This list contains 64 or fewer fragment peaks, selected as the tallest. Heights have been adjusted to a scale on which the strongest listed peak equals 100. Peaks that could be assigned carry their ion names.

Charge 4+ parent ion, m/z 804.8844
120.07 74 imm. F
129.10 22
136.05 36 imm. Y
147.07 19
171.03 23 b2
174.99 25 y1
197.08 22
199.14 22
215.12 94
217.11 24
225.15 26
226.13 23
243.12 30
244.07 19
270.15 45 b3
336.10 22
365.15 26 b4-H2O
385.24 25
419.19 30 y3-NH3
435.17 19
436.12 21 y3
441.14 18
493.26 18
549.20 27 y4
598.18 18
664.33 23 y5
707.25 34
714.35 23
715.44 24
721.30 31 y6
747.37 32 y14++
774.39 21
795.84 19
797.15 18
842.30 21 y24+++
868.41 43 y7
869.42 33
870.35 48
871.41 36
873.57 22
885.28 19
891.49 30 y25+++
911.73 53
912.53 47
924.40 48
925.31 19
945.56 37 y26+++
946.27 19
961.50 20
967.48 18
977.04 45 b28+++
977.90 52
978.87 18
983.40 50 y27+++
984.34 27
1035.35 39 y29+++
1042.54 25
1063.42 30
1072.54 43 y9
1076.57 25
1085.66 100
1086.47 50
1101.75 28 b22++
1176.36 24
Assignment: IGVLYFDEHPEAAHSGPPGLGGM[Oxidation]FGDIFNR, probability 98%
Modifications: oxidation on M23 | Theoretical neutral mass: 3215.5135 Da | Intensity explained: 36% | Protein: Golgi to ER traffic protein 4 homolog (CG9853, Q9VN19) | Residues: 283-312 | Neutral mass: 3215.508 Da | Order taken from the database: D7-G16, P17-G21

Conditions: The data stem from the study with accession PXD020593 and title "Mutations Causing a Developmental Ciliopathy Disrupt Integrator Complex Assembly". The study covers Drosophila melanogaster and Homo sapiens. Recorded for this sample: strain: S2. Cleaved with trypsin. The data come from Orbitrap Fusion. Fragment m/z values are accurate only to about 0.5.